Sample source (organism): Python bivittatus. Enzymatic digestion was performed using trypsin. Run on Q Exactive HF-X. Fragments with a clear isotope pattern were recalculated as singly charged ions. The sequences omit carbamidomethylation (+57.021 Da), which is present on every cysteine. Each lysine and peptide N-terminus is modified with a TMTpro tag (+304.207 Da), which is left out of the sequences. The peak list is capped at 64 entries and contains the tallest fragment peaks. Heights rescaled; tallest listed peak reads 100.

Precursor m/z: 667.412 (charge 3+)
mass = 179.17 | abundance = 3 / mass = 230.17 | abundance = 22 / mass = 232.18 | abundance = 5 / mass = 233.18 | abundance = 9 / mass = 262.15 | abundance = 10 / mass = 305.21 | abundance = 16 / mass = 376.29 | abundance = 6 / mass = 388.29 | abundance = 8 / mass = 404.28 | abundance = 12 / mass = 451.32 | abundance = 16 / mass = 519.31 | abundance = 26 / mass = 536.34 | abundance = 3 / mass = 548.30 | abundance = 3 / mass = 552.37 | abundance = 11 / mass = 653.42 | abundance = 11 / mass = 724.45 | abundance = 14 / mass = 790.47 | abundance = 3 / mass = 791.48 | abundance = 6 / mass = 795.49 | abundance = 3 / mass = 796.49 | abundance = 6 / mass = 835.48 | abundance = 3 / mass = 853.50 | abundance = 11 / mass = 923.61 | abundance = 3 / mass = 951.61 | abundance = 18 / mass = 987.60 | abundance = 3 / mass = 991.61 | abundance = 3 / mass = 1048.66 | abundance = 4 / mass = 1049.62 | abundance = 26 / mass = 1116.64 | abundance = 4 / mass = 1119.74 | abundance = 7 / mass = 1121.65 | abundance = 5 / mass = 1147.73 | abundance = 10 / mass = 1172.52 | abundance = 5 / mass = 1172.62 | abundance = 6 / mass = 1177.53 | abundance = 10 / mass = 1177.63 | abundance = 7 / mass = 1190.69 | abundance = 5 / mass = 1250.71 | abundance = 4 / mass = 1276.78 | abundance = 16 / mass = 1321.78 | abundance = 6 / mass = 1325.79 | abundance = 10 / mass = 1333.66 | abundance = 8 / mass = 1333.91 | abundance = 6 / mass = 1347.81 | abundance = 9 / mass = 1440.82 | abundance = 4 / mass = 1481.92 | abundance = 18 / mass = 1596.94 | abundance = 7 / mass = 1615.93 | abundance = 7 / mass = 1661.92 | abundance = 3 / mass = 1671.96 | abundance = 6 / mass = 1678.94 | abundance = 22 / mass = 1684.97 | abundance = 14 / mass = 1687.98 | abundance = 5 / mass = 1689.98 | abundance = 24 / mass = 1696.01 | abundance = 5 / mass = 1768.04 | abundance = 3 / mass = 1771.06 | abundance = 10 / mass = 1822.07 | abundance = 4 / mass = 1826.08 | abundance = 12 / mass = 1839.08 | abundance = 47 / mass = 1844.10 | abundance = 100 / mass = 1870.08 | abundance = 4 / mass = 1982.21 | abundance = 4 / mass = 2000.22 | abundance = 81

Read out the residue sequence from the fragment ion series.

In neutral form, the 3+ precursor at m/z 667.412 has a mass of 1999.214 Da.

In the y series, reading runs from the C-terminus and begins at water plus a proton (19.018):
y1 451.32: +432.30 = K(+304.21)
y2 552.37: +101.05 = T
y3 653.42: +101.05 = T
y4 724.45: +71.03 = A
y5 853.50: +129.05 = E
y7 1049.62: +196.12 = maybe P + V; order not shown
y8 1481.92: +432.30 = K(+304.21)
y9 1596.94: +115.02 = D
Step from the final y ion to the whole peptide (MH+): 403.28 = V with the terminal +304.21

From the N-terminus, the b series, with one proton (1.007) as its origin:
b1 404.28: +403.27 = V with the terminal +304.21
b2 519.31: +115.03 = D
b3 951.61: +432.30 = K(+304.21)
b4 1048.66: +97.05 = P
b5 1147.73: +99.07 = V
b6 1276.78: +129.05 = E
b7 1347.81: +71.03 = A
MH+ - H2O - last b ion: 634.40 = an unassigned stretch

The peptide VDKPVEATTK is the match, with a theoretical mass of 1999.214 Da.

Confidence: high
Explained peaks:
2000.22 → precursor
1049.62 → y7
519.31 → b2
1481.92 → y8
951.61 → b3
305.21 → tag ion
451.32 → y1
1276.78 → b6
724.45 → y4
404.28 → b1
552.37 → y2
853.50 → y5
653.42 → y3
1147.73 → b5
1347.81 → b7
1596.94 → y9
1119.74 → a5
376.29 → a1
1048.66 → b4
835.48 → y5-H2O
923.61 → a3